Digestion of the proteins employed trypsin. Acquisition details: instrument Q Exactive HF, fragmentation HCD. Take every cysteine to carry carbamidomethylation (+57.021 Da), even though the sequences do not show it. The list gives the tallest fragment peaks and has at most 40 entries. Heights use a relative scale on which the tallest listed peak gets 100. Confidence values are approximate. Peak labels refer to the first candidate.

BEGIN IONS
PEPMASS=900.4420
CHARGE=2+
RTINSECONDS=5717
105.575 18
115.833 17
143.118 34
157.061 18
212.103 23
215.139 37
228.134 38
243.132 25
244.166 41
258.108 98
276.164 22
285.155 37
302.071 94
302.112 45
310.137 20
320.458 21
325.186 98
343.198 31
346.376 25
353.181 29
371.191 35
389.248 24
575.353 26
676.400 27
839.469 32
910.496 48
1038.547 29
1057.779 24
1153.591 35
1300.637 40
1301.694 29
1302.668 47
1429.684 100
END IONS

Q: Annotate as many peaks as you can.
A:
| m/z | ion |
|---|---|
| 276.164 | y2 |
| 389.248 | y3 |
| 575.353 | y5 |
| 676.400 | y6 |
| 839.469 | y7 |
| 910.496 | y8 |
| 1038.547 | y9 |
| 1153.591 | y10 |
| 1300.637 | y11 |
| 1429.684 | y12 |
| 258.108 | b3 |
| 371.191 | b4 |
| 353.181 | b4-H2O |
| 343.198 | a4 |
| 215.139 | internal LT |
| 243.132 | internal IE |

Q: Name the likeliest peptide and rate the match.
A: EAGIEFDQAYTSVLTR (confidence 0.99)

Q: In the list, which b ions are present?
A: b3 and b4.

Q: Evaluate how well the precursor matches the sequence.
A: The expected m/z is 900.4441, making the error -2.4 ppm.

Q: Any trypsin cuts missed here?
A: The peptide contains none.